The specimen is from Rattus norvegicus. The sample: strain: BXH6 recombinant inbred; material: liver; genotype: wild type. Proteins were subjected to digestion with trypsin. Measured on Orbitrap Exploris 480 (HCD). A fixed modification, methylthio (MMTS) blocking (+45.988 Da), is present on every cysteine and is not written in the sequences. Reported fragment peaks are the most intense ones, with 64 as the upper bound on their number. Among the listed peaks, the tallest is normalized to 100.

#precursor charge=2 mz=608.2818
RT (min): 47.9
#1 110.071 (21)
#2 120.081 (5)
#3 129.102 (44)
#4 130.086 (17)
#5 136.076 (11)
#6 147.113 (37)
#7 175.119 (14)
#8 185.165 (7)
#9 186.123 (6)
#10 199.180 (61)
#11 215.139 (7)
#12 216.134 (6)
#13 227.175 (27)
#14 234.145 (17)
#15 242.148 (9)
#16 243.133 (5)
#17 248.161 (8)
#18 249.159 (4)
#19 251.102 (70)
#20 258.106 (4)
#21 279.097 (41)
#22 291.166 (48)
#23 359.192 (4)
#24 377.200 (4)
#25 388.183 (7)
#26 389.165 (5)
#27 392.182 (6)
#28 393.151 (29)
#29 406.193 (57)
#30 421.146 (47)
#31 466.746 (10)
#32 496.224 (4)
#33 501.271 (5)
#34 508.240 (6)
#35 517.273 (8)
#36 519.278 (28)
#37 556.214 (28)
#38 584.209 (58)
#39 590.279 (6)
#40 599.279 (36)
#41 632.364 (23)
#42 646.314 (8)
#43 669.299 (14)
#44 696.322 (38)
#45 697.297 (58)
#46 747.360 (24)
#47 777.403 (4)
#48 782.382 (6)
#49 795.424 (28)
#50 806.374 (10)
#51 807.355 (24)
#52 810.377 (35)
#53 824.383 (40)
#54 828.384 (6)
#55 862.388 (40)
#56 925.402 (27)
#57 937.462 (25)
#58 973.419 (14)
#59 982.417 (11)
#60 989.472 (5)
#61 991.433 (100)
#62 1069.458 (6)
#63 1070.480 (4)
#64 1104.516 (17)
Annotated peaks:
  129.102 y1-H2O
  130.086 y1-NH3
  136.076 immonium Y
  147.113 y1
  248.161 y2
  251.102 a2
  279.097 b2
  359.192 y3-H2O
  377.200 y3
  392.182 b3
  508.240 y4
  599.279 precursor-H2O++
  696.322 y6
  806.374 y7-H2O
  807.355 y7-NH3
  824.383 y7
  937.462 y8
  1069.458 b9
Candidates: {"DYIQSTMETK": "99%"}
Modifications: none | Elemental formula: C51H82N12O20S | Monoisotopic mass: 1214.5489 Da | Error: +0.1 ppm | Matched intensity: 31% | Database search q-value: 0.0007